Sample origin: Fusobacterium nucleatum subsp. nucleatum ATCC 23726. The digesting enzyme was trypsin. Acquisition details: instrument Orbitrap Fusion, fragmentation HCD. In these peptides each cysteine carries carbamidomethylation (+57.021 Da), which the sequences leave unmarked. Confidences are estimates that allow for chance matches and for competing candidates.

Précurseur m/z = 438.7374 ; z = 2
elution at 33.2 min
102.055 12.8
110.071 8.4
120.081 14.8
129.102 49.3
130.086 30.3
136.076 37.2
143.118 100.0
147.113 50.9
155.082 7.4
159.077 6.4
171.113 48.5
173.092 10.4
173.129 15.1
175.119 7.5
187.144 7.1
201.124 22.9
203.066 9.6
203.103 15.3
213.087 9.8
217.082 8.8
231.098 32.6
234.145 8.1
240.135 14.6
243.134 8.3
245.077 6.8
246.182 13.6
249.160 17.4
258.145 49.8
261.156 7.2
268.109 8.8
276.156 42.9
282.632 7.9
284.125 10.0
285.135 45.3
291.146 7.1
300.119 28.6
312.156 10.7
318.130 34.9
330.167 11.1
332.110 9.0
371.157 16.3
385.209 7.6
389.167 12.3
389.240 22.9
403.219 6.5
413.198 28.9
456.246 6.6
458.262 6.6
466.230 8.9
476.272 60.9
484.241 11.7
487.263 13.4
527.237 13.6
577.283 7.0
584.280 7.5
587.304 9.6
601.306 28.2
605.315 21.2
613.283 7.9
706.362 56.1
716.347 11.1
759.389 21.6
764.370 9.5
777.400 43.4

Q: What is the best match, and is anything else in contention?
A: VATESLEK (prob. 99%)

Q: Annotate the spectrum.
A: 102.055 -> Imm-E | 129.102 -> y1-H2O+ | 130.086 -> y1-NH3+ | 143.118 -> a2+ | 147.113 -> y1+ | 155.082 -> AT-H2O internal | 171.113 -> b2+ | 173.092 -> AT internal | 173.129 -> SL-CO internal | 201.124 -> SL internal | 203.103 -> TE-CO internal | 213.087 -> TE-H2O internal | 217.082 -> ES internal | 231.098 -> TE internal | 243.134 -> LE internal | 258.145 -> y2-H2O+ | 276.156 -> y2+ | 300.119 -> TES-H2O internal | 312.156 -> ESL-H2O internal | 318.130 -> TES internal | 330.167 -> ESL internal | 389.167 -> ATES internal | 389.240 -> y3+ | 458.262 -> y4-H2O+ | 476.272 -> y4+ | 587.304 -> y5-H2O+ | 605.315 -> y5+ | 706.362 -> y6+ | 759.389 -> y7-H2O+ | 777.400 -> y7+

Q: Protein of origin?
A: Putative alkyl hydroperoxide reductase F subunit (trxB, D5RDF1), residues 452 to 459.